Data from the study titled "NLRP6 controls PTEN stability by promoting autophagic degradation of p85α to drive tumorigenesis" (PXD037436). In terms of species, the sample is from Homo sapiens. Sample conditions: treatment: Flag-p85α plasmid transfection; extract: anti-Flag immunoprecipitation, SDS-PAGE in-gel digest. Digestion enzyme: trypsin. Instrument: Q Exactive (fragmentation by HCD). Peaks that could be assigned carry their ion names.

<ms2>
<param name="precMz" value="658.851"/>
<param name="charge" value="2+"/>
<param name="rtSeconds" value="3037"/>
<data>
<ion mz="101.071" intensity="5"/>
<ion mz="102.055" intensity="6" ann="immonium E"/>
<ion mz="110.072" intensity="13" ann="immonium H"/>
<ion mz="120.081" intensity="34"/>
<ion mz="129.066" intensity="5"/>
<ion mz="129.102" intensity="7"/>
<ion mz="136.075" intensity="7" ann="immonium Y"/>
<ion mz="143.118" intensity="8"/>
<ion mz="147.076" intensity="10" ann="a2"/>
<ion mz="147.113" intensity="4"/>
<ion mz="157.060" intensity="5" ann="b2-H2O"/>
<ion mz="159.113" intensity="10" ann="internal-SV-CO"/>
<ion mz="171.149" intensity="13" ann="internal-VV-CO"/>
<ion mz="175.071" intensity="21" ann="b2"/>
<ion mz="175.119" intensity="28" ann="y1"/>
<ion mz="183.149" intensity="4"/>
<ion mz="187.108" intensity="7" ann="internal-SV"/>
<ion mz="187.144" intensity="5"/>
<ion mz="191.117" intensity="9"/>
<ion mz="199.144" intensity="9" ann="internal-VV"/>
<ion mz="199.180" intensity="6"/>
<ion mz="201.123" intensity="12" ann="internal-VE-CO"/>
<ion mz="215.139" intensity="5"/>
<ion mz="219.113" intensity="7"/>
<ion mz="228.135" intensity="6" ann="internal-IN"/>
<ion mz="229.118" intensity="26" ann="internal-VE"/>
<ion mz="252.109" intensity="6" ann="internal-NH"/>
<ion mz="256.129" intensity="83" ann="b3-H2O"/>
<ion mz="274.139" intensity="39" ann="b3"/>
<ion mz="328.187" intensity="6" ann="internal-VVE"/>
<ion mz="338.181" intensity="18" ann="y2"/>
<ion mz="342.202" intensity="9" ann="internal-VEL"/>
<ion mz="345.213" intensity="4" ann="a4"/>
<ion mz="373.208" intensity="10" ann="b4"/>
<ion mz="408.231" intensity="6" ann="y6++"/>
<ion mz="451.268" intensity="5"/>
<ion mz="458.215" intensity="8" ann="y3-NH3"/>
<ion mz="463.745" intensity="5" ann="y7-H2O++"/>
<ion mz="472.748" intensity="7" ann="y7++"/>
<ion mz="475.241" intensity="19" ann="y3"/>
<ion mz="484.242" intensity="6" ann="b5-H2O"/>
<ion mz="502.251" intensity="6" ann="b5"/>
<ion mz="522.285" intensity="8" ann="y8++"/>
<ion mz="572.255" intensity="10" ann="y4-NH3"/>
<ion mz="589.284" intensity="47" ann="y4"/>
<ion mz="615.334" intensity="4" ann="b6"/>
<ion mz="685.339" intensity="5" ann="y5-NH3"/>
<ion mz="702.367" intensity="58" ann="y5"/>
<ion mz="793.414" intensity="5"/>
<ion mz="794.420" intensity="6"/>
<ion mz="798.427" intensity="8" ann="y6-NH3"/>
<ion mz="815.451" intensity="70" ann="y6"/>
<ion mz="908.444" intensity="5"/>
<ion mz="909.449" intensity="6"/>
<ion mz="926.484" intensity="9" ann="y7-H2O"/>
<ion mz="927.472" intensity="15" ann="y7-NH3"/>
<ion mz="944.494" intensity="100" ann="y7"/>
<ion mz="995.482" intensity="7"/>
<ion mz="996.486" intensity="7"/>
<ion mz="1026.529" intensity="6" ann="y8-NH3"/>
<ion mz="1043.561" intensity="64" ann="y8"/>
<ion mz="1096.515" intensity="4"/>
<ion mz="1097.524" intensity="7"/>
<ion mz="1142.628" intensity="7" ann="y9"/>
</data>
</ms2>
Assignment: SSVVELINHYR
Reliability: 0.99
Chemical formula: C58H93N17O18 | Calculated mass: 1315.6884 Da | Explained intensity: 84% | Cleavages seen: 9 of 10 | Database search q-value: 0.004 | Protein: Phosphatidylinositol 3-kinase regulatory subunit alpha (PIK3R1, P27986) | Taxon: Homo sapiens | Measured neutral mass: 1315.687 Da | Termini: one end was not made by the enzyme | Order taken from the database: none